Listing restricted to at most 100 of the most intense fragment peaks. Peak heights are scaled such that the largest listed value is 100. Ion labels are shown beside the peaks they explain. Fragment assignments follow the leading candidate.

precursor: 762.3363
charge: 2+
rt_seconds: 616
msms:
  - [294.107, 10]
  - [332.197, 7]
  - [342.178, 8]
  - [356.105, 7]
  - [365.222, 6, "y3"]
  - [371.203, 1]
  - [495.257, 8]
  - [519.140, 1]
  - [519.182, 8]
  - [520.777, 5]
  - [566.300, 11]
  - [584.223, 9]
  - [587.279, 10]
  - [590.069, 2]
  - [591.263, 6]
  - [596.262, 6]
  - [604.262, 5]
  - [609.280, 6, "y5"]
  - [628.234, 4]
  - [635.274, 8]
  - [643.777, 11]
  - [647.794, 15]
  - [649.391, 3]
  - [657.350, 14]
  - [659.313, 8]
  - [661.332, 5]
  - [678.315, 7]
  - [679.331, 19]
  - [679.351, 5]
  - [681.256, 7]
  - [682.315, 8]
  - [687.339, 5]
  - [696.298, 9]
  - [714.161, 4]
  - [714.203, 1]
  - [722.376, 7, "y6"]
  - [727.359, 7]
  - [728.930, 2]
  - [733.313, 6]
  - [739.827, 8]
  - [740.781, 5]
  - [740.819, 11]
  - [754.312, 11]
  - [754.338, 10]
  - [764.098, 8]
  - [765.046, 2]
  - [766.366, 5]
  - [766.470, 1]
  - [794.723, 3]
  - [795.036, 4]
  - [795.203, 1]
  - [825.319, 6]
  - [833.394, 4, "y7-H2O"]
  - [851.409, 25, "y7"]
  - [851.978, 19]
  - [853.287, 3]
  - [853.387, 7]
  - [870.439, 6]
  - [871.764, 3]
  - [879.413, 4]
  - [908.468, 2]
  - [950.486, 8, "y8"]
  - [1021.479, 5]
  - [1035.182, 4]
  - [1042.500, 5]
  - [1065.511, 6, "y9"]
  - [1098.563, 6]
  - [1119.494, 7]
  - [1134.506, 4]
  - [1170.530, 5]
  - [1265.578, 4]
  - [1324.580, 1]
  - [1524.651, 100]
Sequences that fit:
#1 AEEEDVEIDEFAK	0.90
Modifications: none; Calculated mass: 1522.6675 Da; Precursor error: -6.2 ppm; Explained intensity: 11%; Backbone bonds with an ion: 6 of 12; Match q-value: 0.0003; From protein: RuvB-like helicase (RUVB3, A0A0Y9Y1A3); Location: 372-384; Neutral mass: 1522.658 Da

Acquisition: The peptides result from digestion with trypsin.